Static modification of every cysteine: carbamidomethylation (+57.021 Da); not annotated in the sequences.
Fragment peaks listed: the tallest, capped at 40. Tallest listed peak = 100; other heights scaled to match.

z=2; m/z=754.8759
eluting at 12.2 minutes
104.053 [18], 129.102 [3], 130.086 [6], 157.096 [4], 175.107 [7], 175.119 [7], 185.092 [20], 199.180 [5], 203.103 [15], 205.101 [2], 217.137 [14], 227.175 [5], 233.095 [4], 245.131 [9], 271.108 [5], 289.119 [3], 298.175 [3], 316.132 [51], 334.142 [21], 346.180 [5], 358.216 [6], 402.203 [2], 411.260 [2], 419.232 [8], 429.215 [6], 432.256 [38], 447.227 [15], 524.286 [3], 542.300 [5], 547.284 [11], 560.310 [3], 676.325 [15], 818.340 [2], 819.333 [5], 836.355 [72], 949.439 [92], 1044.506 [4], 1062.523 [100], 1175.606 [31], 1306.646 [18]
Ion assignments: {"175.119": "y1", "432.256": "y4", "547.284": "y5", "676.325": "y6", "836.355": "y7", "949.439": "y8", "1062.523": "y9", "1175.606": "y10", "1306.646": "y11", "203.103": "b2", "334.142": "b3", "447.227": "b4", "560.310": "b5", "818.340": "y7-H2O", "819.333": "y7-NH3", "1044.506": "y9-H2O", "185.092": "b2-H2O", "316.132": "b3-H2O", "429.215": "b4-H2O", "542.300": "b5-H2O", "175.107": "a2", "419.232": "a4", "199.180": "IL-CO internal", "205.101": "TM-CO internal", "217.137": "MI-CO internal", "227.175": "IL internal", "233.095": "TM internal", "245.131": "MI internal", "346.180": "TMI internal", "358.216": "MIL internal", "104.053": "M immonium"}
Potential peptides:
1. TTMILLCEDGSLR (confident)
Mods: only the fixed ones
Formula: C62H109N17O22S2
Calculated monoisotopic mass: 1507.7375 Da
Error: -0.1 ppm
Share of listed intensity explained: 95%
Backbone bonds with an ion: 9 of 12
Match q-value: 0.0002
Precursor neutral mass: 1507.737 Da

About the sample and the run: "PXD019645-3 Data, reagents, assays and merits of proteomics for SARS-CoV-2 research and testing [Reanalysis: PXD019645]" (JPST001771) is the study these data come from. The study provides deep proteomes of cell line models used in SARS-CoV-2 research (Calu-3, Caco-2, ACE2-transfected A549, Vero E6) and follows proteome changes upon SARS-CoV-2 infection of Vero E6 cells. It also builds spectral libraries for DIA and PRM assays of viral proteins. Recorded for this sample: material: cells. Protein digestion was performed with trypsin. The spectra were recorded on Orbitrap Fusion Lumos.